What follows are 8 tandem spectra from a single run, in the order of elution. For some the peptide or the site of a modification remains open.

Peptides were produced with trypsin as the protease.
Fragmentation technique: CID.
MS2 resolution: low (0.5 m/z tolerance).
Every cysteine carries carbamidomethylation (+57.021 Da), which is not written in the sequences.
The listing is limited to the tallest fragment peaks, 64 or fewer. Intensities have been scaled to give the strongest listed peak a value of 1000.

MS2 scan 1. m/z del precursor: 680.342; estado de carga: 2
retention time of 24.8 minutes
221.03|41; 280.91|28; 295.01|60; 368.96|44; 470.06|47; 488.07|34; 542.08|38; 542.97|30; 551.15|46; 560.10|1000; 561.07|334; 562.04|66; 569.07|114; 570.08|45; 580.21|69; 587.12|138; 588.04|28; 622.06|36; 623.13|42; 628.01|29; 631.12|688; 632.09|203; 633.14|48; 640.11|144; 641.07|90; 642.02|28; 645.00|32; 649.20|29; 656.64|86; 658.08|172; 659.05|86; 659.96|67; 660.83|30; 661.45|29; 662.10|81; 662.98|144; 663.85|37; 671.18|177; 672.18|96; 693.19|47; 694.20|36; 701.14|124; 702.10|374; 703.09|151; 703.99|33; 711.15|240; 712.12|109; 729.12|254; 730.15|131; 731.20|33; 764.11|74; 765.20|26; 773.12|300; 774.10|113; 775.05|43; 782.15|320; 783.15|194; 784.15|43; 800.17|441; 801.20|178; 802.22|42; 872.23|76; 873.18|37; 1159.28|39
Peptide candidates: {"TVSEAVAAAPDNSK": 0.90}
Marked peaks:
470.06	b5-H2O
488.07	b5
542.08	y5-H2O
560.10	y5
561.07	y5 iso1
569.07	b6-H2O
580.21	y12++
587.12	b6
588.04	b6 iso1
631.12	y6
632.09	y6 iso1
640.11	b7-H2O
658.08	b7
659.05	b7 iso1
671.18	parent-H2O++
701.14	a8
702.10	y7
703.09	y7 iso1
711.15	b8-H2O
712.12	b8-H2O iso1
729.12	b8
730.15	b8 iso1
773.12	y8
774.10	y8 iso1
782.15	b9-H2O
783.15	b9-H2O iso1
800.17	b9
801.20	b9 iso1
872.23	y9
873.18	y9 iso1
1159.28	y12

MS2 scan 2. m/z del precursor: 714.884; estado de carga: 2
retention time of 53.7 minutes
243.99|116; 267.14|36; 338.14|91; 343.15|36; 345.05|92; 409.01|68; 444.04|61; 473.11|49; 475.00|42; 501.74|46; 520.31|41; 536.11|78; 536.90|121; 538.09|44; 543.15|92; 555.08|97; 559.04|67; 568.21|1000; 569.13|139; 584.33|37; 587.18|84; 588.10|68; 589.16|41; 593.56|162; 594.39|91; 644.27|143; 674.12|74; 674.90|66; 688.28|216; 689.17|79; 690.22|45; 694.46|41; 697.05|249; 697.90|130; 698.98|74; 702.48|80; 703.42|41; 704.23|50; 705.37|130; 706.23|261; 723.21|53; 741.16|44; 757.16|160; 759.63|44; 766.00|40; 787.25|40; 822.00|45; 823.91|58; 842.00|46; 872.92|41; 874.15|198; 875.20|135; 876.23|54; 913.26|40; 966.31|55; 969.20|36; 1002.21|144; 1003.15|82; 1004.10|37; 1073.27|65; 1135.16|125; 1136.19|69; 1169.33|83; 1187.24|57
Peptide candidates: {"EILAQWTNQGIR": 0.99}
Marked peaks:
338.14	b3-H2O
345.05	y3
409.01	b4-H2O
473.11	y4
501.74	y8++
555.08	b5
587.18	y5
593.56	y10++
688.28	y6
689.17	y6 iso1
723.21	b6-H2O
741.16	b6
874.15	y7
875.20	y7 iso1
1002.21	y8
1003.15	y8 iso1
1073.27	y9
1169.33	y10-NH3

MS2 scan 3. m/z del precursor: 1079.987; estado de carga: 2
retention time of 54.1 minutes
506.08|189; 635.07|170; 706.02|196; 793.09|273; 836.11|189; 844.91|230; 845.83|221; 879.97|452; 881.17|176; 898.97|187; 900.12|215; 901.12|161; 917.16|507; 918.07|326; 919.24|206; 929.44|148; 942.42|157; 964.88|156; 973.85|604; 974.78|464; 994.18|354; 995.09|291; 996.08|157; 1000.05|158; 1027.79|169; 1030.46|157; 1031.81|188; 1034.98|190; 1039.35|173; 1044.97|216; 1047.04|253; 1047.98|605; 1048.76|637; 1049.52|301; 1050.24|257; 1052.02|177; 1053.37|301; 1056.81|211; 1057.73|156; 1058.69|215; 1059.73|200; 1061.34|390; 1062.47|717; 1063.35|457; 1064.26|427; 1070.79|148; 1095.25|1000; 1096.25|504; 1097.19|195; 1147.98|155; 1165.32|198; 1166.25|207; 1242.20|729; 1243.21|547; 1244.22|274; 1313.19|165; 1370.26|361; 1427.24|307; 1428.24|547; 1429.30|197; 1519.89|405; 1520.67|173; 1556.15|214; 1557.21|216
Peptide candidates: {"VLNM(ox)EEGGAFTNSSAEDMLK": 0.99}
Marked peaks:
506.08	y4
635.07	y5
706.02	y6
793.09	y7
879.97	y8
881.17	y8 iso1
900.12	b9-NH3
917.16	b9
918.07	b9 iso1
973.85	y18++
994.18	y9
1030.46	y19++
1070.79	parent-H2O++
1095.25	y10
1096.25	y10 iso1
1165.32	b11
1242.20	y11
1243.21	y11 iso1
1370.26	y13
1427.24	y14

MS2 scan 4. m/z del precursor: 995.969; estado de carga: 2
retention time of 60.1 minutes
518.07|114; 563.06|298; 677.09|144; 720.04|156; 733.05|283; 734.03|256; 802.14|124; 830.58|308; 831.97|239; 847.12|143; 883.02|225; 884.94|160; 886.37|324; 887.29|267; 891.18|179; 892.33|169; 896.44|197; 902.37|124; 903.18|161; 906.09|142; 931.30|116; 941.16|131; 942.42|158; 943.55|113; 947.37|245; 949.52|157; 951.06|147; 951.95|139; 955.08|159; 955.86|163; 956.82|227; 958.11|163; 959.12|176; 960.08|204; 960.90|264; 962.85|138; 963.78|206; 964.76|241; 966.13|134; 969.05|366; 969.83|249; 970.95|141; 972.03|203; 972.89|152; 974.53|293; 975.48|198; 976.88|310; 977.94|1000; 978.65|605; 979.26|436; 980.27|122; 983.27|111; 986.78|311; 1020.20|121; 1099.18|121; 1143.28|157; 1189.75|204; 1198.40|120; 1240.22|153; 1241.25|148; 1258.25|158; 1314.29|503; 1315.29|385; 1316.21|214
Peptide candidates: {"AQFGSWPENAAVAVSEDGR": 0.90}
Marked peaks:
563.06	y5
677.09	b6
733.05	y7
831.97	y8
896.44	y17++
903.18	b8 or y9
986.78	parent-H2O++
1258.25	b12
1314.29	y13
1315.29	y13 iso1

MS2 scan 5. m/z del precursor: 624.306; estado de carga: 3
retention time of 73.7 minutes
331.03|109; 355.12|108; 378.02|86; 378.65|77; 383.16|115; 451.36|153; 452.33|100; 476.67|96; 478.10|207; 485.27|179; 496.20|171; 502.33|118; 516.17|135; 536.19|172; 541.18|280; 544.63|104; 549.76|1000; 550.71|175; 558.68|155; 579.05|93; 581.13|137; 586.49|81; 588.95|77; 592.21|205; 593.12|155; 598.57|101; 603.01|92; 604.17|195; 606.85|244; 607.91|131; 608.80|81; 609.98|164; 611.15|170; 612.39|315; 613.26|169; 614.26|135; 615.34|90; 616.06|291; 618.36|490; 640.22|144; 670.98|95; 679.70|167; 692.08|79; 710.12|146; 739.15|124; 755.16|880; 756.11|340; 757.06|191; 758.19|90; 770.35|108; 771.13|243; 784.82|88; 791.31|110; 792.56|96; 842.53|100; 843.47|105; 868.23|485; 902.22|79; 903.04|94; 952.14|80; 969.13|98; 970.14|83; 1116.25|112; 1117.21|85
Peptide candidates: {"IPVNWEETFYNFPSK": 0.99}
Marked peaks:
331.03	y3
378.65	y6++
478.10	y4
485.27	b8++
502.33	y8++
549.76	b9-H2O++
558.68	b9++
592.21	y5 or b5-H2O
618.36	parent-H2O+++
640.22	b10++
739.15	b6
755.16	y6
756.11	y6 iso1
868.23	b7
902.22	y7
952.14	b8-NH3

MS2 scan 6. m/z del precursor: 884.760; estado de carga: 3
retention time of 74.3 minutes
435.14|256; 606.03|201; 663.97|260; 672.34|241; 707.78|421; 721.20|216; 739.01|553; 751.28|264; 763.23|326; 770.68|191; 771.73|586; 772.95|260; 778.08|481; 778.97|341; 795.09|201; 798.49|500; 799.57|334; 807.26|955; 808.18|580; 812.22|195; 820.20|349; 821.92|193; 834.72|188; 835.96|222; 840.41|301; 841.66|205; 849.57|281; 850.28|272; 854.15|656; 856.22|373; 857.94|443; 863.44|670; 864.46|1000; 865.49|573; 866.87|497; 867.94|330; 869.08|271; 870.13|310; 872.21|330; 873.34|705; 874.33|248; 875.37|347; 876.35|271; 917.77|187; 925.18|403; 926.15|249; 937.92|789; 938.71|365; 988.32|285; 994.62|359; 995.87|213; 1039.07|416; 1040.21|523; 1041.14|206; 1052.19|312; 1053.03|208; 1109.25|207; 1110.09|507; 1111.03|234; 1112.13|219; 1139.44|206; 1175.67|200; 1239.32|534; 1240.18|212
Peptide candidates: {"LAATHALYNALGFAQANFNNDMER": 0.99}
Marked peaks:
435.14	y3
663.97	y5
672.34	b13++
707.78	b14++
771.73	b15++
778.08	y6
807.26	b16++
849.57	y15++
864.46	b17++
925.18	y7
926.15	y7 iso1
937.92	b18++
988.32	y17++
994.62	b19++
1039.07	y8
1052.19	b20++
1109.25	b21++
1110.09	y9
1111.03	y9 iso1
1139.44	b11
1239.32	b23++

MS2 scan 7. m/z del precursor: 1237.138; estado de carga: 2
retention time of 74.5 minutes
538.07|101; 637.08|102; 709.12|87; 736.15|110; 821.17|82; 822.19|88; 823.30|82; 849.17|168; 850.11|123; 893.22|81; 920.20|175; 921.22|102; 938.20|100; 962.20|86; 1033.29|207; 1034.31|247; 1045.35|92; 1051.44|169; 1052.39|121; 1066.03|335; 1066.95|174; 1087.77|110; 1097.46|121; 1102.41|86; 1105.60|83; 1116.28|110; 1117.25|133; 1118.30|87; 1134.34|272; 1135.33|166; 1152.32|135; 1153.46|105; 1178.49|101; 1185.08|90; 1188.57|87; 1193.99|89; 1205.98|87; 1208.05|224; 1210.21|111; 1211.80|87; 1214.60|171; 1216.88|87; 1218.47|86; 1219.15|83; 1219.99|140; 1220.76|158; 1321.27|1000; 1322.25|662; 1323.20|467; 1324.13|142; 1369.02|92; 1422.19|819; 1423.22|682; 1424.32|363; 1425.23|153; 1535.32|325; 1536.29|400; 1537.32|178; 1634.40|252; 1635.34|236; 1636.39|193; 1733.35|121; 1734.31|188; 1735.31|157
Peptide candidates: {"IASAPSNVVVLTPDNFQEVVMDK": 0.90}
Marked peaks:
821.17	b9-H2O
822.19	b9-NH3
920.20	b10-H2O
938.20	b10
1033.29	b11-H2O
1034.31	b11-NH3
1051.44	b11
1052.39	b11 iso1
1066.03	y19++
1134.34	b12-H2O
1152.32	b12
1153.46	b12 iso1
1321.27	y11
1322.25	y11 iso1
1422.19	y12
1423.22	y12 iso1
1535.32	y13
1634.40	y14
1635.34	y14 iso1

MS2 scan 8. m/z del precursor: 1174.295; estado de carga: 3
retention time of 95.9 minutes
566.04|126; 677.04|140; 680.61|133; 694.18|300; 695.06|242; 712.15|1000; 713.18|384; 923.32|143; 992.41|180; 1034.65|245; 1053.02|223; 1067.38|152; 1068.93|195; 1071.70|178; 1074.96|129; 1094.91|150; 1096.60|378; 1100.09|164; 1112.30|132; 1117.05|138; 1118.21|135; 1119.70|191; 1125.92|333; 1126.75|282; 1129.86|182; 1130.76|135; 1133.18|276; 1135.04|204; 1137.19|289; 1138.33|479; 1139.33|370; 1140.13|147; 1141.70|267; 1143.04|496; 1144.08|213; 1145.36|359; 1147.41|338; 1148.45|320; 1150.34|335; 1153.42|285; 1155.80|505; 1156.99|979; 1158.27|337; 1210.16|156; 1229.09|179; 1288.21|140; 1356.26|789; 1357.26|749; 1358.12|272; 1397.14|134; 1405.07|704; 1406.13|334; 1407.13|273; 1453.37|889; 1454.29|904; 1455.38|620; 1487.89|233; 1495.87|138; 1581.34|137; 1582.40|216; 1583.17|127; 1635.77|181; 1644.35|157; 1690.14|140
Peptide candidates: {"QLQQTLPPSTLASTWSSLQPQQQLALQSILSQ": 0.60, "something else": 0.40}
Marked peaks:
694.18	b6-H2O
712.15	b6
713.18	b6 iso1
1034.65	b19++
1147.41	b21++
1356.26	y12
1357.26	y12 iso1
1453.37	y13
1454.29	y13 iso1
1487.89	b27++
1644.35	b30++